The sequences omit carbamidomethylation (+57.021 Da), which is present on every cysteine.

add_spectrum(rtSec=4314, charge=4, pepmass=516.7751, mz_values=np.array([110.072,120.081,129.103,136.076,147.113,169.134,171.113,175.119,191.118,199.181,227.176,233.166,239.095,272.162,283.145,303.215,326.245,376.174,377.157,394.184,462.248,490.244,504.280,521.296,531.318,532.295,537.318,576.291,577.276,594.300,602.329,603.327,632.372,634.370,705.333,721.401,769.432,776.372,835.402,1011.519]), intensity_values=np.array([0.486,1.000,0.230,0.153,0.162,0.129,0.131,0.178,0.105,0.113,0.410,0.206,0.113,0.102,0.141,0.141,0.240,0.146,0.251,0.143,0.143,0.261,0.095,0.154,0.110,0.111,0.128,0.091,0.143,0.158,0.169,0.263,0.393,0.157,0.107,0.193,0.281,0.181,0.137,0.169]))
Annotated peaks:
- y1 +K, 147.113
- y2 +R, 303.215
- y4 +VE, 531.318
- y5 +T, 632.372
- y6 +H, 769.432
- y8 +NQ, 1011.519
- y15+++, 603.327
- b3 +QQH, 394.184
- b5 +LS, 594.300
- y1-H2O, 129.103
- b3-H2O, 376.174
- b3-NH3, 377.157
- b4-NH3, 490.244
- b5-H2O, 576.291
- b5-NH3, 577.276
- b6-NH3, 705.333
- b7-NH3, 776.372
- imm(H), 110.072
- imm(F), 120.081
Peptide call: QQHLSQAFINQHTVERK [firm, 99%]
Matched intensity: 59%
Cleavages seen: 9 of 16
From protein: Zinc finger CCCH domain-containing protein 8 (ZC3H8, Q8N5P1)
Organism: Homo sapiens
Residues whose order the peaks leave open: L4-S5, Q6-I9, N10-Q11, V14-E15

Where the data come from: Source species: Homo sapiens. Digestion was done with trypsin. The method of fragmentation was HCD.